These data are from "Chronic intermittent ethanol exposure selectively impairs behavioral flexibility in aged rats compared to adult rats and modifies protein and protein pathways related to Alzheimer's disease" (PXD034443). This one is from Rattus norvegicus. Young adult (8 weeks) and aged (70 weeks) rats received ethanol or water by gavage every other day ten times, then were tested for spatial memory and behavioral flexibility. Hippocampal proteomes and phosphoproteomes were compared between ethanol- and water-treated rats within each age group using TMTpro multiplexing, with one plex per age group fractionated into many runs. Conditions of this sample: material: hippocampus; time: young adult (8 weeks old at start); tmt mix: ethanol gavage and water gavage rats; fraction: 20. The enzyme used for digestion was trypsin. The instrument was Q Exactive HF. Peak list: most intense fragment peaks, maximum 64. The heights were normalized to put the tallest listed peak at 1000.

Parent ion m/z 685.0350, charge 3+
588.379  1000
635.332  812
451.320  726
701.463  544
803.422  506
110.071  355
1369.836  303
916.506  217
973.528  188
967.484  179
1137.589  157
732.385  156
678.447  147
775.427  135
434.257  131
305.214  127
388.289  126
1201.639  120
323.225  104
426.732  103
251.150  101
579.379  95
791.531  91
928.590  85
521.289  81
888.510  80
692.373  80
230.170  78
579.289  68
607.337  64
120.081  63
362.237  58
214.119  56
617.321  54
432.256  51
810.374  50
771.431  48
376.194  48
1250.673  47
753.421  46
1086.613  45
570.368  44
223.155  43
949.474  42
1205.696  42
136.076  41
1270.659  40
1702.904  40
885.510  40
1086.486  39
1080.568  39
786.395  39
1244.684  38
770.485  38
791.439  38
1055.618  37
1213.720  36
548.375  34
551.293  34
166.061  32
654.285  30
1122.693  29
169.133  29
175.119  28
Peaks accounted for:
588.379 y2
635.332 b3
451.320 y1
701.463 y3
803.422 b5
110.071 immonium H
916.506 b6
973.528 b7
967.484 y5
1137.589 y7
732.385 b4
775.427 a5
434.257 b1
305.214 whole tag
1201.639 b9
426.732 y4 2+
251.150 LH internal
521.289 b2
888.510 a6
607.337 a3
617.321 b3-H2O
1250.673 y8
1086.613 b8
570.368 y2-H2O
223.155 LH-CO internal
949.474 y5-H2O
1080.568 y6
786.395 b5-NH3
Match: [+304.2071]-ESNPALGIDC[+47.9847]LHK[+304.2071]
Probability correct: 0.90
Modifications: a TMTpro tag on the N-terminus, trioxidation on C10 and a TMTpro tag on K13 | Theoretical neutral mass: 2052.0807 Da | Precursor error: +1.2 ppm | Taxon: Rattus norvegicus